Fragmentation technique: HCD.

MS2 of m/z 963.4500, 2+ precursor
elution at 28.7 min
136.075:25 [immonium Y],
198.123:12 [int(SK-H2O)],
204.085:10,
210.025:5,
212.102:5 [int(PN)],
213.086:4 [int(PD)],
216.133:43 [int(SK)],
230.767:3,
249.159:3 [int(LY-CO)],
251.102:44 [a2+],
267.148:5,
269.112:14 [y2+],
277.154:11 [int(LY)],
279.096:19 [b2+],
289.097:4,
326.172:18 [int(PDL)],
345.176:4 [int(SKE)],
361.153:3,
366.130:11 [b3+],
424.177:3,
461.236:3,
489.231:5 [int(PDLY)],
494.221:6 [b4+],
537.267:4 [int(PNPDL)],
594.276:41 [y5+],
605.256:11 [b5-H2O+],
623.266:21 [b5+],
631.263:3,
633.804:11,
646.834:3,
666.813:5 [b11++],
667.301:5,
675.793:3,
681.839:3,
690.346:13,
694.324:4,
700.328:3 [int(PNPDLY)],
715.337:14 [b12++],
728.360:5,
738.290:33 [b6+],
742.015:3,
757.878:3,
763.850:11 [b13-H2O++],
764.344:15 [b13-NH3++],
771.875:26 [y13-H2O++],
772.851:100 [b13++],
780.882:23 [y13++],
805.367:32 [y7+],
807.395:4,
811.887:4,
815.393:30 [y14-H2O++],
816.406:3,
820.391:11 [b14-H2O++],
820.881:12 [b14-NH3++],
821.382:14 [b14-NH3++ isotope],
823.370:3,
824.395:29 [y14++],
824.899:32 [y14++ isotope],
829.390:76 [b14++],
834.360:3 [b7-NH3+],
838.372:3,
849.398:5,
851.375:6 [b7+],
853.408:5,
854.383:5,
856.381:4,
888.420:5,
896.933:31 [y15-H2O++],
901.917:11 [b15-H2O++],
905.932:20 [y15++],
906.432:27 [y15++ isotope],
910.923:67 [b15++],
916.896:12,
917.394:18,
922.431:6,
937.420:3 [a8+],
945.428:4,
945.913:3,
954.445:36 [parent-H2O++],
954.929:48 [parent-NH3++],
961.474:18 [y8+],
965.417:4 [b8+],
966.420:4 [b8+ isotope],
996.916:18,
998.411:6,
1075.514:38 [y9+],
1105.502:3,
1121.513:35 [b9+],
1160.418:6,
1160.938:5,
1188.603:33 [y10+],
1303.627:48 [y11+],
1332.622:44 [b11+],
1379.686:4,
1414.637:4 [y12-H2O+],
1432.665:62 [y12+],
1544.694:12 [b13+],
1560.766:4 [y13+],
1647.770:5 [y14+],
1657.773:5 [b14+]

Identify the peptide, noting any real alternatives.
DYSKEDINRPNPDLYS - near certain

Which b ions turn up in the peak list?
b2, b3, b4, b5, b6, b7, b8, b9, b11, b12, b13, b14 and b15.

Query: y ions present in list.
y2, y5, y7, y8, y9, y10, y11, y12, y13, y14 and y15.

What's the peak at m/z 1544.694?
Ion: b13+. m/z: 1544.694. Corresponds to the first 13 residues (DYSKEDINRPNPD), charge 1+.

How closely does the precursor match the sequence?
m/z calculated: 963.4474. Resulting error: +2.7 ppm.